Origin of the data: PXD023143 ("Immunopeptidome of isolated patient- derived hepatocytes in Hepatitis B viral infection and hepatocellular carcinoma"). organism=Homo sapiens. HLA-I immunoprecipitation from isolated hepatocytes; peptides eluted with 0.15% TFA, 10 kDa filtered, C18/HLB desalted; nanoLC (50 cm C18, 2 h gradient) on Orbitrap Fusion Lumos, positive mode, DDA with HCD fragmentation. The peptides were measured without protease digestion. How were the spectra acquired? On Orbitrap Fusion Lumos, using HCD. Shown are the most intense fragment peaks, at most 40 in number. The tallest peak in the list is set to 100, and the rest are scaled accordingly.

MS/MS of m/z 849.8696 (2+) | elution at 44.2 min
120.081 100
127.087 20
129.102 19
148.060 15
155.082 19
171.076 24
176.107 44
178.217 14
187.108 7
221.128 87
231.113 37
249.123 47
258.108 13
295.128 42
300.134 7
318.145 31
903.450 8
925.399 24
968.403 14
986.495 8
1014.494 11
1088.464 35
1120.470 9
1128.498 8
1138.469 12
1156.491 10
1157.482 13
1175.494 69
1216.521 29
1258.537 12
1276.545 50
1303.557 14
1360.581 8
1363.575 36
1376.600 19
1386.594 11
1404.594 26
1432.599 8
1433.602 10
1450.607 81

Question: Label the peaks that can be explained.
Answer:
mz,ion
148.060,y1 +E
295.128,y2 +F
925.399,y8
1088.464,y9 +Y
1175.494,y10 +S
1276.545,y11 +T
1363.575,y12 +S
1450.607,y13 +S
249.123,b2 +FT
1216.521,b11
1303.557,b12 +S
1404.594,b13 +T
1157.482,y10-H2O
1258.537,y11-H2O
1432.599,y13-H2O
231.113,b2-H2O
318.145,b3-H2O
1386.594,b13-H2O
221.128,a2
1376.600,a13
120.081,immonium F
1433.602,y13-H2O 13C

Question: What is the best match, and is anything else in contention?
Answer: FTSSTSYNRGDSTFE
Confidence: almost certain
Other candidates: none

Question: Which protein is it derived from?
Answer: Fibrinogen alpha chain (FGA, P02671), residues 583 to 597.